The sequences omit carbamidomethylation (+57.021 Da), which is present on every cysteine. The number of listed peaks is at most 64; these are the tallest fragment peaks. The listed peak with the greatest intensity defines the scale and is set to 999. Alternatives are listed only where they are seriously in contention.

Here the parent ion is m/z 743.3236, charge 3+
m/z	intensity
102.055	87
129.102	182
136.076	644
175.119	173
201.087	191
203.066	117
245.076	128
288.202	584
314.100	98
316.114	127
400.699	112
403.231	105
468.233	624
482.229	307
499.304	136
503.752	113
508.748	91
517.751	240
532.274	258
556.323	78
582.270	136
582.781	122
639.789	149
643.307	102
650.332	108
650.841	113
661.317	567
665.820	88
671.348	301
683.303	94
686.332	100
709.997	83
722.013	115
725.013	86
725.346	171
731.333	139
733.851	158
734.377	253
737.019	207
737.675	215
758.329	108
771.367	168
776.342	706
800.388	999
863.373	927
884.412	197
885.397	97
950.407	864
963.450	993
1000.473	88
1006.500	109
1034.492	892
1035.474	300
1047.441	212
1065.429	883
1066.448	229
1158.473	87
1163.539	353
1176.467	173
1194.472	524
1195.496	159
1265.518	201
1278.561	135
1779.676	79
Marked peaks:
175.119	y1 +R
288.202	y2 +I
403.231	y3 +D
532.274	y4 +E
661.317	y5 +E
776.342	y6 +D
863.373	y7 +S
950.407	y8 +S
1065.429	y9 +D
1194.472	y10 +E
1265.518	y11 +A
499.304	b5
556.323	b6 +G
671.348	b7 +D
800.388	b8 +E
400.699	b8 2+
963.450	b9 +Y
482.229	b9 2+
1034.492	b10 +A
517.751	b10 2+
1163.539	b11 +E
582.270	b11 2+
1278.561	b12 +D
639.789	b12 2+
683.303	b13 2+ +S
643.307	y5-H2O
758.329	y6-H2O
1047.441	y9-H2O
1176.467	y10-H2O
508.748	b10-H2O 2+
1006.500	a10
201.087	internal AE
203.066	internal DS
245.076	internal DE
316.114	internal AED
102.055	immonium E
136.076	immonium Y
Match: ASARIGDEYAEDSSDEEDIR, 99%
PTMs: none
Monoisotopic mass: 2226.9513 Da
Explained intensity: 75%
Observed mass: 2226.949 Da
Order taken from the database: A1-I5

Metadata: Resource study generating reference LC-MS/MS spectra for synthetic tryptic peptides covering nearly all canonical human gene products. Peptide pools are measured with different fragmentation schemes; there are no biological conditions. Experimental condition: run type: standard. Fragmentation used: HCD. These are synthetic peptides, not a digest.